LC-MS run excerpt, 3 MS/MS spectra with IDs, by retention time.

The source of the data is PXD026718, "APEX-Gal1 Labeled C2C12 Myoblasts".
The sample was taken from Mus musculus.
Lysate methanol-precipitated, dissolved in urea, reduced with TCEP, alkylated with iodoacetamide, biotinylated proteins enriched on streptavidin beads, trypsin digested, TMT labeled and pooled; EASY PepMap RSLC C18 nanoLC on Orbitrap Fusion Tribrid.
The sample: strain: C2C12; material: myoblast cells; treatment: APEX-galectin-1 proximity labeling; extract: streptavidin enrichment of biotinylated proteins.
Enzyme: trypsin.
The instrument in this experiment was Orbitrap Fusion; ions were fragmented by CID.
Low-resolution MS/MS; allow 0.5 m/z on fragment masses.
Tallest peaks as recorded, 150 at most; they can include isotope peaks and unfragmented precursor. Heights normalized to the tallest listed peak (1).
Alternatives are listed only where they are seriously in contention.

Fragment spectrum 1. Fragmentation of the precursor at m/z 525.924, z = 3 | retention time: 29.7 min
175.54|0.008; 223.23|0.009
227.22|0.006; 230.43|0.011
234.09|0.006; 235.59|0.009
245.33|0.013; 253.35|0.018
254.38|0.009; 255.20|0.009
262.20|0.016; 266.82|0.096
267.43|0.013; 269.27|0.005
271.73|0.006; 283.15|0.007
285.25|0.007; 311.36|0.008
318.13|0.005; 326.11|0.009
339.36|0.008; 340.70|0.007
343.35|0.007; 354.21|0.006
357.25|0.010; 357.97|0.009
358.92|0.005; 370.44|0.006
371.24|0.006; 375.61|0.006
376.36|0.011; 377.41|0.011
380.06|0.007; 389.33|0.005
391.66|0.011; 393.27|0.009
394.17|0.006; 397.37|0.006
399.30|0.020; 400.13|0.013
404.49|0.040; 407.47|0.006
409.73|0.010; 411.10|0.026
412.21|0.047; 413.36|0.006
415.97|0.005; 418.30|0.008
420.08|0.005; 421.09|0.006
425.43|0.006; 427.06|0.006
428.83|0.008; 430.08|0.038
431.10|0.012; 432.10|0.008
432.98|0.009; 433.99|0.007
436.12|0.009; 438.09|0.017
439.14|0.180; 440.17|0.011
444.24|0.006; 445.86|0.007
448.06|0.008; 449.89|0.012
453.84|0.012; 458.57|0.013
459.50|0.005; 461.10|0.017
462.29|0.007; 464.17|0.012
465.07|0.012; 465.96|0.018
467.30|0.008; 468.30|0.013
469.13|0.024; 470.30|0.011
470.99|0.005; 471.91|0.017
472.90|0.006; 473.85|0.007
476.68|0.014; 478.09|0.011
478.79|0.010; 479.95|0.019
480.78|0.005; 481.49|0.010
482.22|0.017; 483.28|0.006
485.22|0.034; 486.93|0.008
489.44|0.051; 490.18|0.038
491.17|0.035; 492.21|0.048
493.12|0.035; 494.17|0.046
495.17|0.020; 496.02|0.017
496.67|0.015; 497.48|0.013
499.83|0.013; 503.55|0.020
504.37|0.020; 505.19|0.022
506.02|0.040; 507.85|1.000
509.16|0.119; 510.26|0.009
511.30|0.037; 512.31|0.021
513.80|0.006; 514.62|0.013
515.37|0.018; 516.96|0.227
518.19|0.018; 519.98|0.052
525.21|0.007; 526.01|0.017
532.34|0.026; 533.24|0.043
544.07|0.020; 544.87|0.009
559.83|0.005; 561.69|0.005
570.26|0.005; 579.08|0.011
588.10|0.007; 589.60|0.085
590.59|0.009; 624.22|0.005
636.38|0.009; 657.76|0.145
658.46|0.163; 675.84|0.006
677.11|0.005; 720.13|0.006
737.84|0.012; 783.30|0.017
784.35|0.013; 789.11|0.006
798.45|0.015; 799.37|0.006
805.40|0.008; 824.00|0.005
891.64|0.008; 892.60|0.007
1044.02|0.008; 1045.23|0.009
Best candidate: TC[Carbamidomethyl]HIQEC[Carbamidomethyl]DK[TMT6plex]R - 0.90
Matched peaks: 266.82 y2²⁺ | 404.49 y4²⁺ | 439.14 y8³⁺ | 469.13 y5²⁺ | 494.17 b4-H2O | 495.17 b4-H2O iso1 | 519.98 prec-H2O³⁺ | 532.34 y2 | 589.60 y7²⁺ | 657.76 y8²⁺

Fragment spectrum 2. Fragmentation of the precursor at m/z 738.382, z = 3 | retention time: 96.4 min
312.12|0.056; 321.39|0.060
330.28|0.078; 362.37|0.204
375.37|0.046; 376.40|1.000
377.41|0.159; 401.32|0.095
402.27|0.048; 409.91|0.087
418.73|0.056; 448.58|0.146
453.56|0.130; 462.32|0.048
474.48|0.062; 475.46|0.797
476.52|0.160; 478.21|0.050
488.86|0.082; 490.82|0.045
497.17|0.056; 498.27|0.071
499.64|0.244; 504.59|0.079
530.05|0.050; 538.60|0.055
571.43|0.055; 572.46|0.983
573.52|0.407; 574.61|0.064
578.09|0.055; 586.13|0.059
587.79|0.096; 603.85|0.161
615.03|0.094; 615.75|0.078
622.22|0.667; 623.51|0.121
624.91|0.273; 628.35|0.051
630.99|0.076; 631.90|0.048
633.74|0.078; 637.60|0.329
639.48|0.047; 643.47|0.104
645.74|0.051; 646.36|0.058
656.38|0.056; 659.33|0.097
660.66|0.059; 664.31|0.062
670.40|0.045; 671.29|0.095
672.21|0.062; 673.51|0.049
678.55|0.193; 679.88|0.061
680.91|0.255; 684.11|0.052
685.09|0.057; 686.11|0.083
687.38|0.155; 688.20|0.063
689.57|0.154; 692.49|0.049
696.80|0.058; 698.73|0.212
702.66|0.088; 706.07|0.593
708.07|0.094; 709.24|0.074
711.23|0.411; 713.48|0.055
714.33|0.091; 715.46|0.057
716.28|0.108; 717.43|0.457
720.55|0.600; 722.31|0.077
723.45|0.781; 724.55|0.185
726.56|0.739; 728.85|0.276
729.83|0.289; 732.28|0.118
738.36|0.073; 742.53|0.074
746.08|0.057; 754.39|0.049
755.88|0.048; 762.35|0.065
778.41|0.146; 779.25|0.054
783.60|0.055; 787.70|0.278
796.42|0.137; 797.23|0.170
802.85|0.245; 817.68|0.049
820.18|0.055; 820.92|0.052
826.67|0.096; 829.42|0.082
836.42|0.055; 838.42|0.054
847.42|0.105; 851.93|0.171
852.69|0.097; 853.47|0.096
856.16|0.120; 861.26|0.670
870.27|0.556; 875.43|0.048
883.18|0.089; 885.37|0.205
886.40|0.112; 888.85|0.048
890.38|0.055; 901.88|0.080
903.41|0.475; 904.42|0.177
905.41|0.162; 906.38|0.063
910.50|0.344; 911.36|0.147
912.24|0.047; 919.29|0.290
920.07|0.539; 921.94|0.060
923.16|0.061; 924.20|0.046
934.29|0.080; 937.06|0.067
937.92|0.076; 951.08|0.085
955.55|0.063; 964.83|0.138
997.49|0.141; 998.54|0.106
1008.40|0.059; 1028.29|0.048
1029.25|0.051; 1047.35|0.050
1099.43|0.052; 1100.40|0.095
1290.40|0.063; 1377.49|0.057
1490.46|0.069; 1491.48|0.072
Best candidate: VSVPTHPDDVGDASLTM[Oxidation]VK[TMT6plex] - 0.99
Matched peaks: 362.37 y4²⁺ | 376.40 y1 | 377.41 y1 iso1 | 475.46 y2 | 476.52 y2 iso1 | 622.22 y3 | 689.57 b14²⁺ | 723.45 y4 | 724.55 y4 iso1 | 796.42 b16²⁺ | 797.23 y13²⁺ | 870.27 b17²⁺ | 910.50 b18-H2O²⁺ | 964.83 y16²⁺

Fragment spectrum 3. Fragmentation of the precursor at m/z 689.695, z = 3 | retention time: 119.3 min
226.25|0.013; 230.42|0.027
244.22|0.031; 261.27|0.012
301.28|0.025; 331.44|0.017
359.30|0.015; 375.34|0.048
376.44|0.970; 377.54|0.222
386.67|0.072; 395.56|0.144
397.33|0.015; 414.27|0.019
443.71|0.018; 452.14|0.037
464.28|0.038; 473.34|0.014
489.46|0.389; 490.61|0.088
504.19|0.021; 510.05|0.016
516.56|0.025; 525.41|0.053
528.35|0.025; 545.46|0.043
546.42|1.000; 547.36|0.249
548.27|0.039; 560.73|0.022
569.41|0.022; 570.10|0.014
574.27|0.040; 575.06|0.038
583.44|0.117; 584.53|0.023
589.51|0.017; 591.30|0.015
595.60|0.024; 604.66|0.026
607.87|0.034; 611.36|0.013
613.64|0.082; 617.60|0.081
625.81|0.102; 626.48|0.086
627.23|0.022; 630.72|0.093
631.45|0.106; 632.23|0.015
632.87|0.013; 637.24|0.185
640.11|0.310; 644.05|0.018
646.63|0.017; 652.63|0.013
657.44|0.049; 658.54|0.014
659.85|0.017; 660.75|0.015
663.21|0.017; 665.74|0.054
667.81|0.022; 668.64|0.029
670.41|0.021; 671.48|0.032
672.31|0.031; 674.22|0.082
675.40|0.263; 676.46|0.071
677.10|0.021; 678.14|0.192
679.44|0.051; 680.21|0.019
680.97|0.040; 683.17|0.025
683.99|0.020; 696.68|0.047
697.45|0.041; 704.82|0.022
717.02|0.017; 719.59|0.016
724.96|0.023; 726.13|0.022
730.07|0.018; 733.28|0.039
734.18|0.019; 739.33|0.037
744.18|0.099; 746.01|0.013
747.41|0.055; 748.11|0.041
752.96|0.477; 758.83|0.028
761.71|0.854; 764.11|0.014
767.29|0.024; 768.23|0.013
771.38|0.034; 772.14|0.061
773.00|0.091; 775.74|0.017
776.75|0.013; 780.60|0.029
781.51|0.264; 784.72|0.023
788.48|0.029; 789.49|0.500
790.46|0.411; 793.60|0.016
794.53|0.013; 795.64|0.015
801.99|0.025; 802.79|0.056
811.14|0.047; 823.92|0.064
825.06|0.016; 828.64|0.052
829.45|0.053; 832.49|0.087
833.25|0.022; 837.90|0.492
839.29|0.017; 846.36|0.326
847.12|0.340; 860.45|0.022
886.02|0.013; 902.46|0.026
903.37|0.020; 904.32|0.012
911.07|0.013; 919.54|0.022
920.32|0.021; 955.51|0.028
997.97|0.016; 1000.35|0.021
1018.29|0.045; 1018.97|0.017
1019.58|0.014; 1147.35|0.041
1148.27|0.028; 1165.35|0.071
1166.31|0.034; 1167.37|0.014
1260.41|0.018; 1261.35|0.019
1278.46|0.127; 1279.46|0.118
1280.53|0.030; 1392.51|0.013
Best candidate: SAAPHPGDIGDFINEGLK[TMT6plex] - 0.99
Matched peaks: 376.44 y1 | 377.54 y1 iso1 | 395.56 y5²⁺ | 464.28 b5 | 489.46 y2 | 490.61 y2 iso1 | 546.42 y3 | 547.36 y3 iso1 | 583.44 b12²⁺ | 613.64 y15³⁺ | 630.72 b13-H2O²⁺ | 637.24 y16³⁺ | 640.11 b13²⁺ | 657.44 y4-H2O | 658.54 y4-H2O iso1 | 675.40 y4 | 676.46 y4 iso1 | 733.28 b8 | 734.18 b8 iso1 | 761.71 b15²⁺ | 789.49 y5 | 837.90 b17-H2O²⁺ or b17-NH3²⁺ | 846.36 b9 or b17²⁺ | 902.46 y6 | 919.54 y15²⁺ | 1278.46 b13 | 1279.46 b13 iso1